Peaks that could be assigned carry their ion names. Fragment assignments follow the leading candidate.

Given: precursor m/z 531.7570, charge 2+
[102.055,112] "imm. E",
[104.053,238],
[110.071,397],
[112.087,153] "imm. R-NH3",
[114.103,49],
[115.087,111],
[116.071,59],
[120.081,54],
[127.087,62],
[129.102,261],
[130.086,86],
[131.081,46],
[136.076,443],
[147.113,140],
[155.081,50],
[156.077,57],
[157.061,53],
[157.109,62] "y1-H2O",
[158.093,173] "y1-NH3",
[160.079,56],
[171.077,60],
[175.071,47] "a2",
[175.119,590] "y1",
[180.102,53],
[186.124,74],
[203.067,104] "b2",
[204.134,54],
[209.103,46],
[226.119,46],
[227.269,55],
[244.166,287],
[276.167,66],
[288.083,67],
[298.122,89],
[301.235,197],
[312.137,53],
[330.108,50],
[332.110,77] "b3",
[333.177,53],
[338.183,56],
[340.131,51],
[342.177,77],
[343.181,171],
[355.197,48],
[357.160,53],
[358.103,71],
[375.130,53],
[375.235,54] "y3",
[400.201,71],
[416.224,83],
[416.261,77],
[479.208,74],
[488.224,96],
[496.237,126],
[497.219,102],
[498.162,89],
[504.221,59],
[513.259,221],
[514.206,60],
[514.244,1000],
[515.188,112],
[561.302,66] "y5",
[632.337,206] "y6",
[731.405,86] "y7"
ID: SDEVAADTVR (0.99)
Mods: none; Chemical formula: C42H71N13O19; Precursor mass error: +0.5 ppm; Intensity explained: 22%; Measured neutral mass: 1061.499 Da

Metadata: The enzyme used for digestion was trypsin. Tandem mass spectra were obtained by HCD.